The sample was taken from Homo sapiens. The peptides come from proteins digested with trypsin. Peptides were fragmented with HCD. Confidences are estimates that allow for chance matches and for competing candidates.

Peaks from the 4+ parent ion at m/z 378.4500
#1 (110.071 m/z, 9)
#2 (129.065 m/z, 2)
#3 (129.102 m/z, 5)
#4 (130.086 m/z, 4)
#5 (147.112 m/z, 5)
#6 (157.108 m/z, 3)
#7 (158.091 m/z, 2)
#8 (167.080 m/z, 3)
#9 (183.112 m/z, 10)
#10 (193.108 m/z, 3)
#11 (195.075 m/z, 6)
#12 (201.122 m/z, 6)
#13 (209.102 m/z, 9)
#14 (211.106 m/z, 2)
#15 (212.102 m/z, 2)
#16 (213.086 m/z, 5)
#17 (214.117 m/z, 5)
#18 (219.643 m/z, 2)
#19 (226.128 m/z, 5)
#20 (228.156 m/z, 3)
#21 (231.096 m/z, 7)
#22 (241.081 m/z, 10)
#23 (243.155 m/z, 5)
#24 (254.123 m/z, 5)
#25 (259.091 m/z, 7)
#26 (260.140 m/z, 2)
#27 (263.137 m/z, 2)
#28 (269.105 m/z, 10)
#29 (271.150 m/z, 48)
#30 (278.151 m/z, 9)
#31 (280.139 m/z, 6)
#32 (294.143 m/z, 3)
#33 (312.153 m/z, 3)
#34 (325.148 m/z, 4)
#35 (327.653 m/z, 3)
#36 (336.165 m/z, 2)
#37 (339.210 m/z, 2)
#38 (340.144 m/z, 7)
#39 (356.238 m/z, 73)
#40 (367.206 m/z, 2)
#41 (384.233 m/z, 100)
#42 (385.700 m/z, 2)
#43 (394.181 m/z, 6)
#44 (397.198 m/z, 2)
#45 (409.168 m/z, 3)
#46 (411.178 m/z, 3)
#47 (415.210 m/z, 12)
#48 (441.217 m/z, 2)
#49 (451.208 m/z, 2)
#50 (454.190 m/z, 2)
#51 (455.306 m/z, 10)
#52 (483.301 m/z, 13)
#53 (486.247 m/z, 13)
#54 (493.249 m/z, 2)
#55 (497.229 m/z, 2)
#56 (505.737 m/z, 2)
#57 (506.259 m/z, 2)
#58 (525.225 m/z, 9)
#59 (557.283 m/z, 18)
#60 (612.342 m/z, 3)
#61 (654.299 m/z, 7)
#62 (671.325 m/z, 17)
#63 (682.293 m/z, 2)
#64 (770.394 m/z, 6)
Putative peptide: RNLVEEVNAAHMK
Probability: 0.90
Chemical formula: C63H107N21O20S
Calculated mass: 1509.7722 Da
Share of listed intensity explained: 83%
Bonds covered: 11 of 12
Protein match: P2X purinoceptor 1 (P2RX1, P51575)
Location: 203-215
Taxon: Homo sapiens
Measured neutral mass: 1509.771 Da
Order not fixed by the main ion series: R1-N2
Annotated peaks: 147.112 y1, 278.151 y2, 415.210 y3, 486.247 y4, 557.283 y5, 671.325 y6, 336.165 y6^2, 770.394 y7, 385.700 y7^2, 271.150 b2, 384.233 b3, 483.301 b4, 612.342 b5, 129.102 y1-H2O, 130.086 y1-NH3, 260.140 y2-H2O, 397.198 y3-H2O, 654.299 y6-NH3, 327.653 y6-NH3^2, 441.217 y8-H2O^2, 505.737 y9-H2O^2, 254.123 b2-NH3, 367.206 b3-NH3, 243.155 a2, 356.238 a3, 455.306 a4, 209.102 int(AH), 214.117 int(VN), 231.096 int(EE-CO), 241.081 int(EE-H2O), 259.091 int(EE), 269.105 int(HM), 280.139 int(AAH), 340.144 int(AHM), 394.181 int(NAAH), 411.178 int(AAHM), 110.071 imm(H)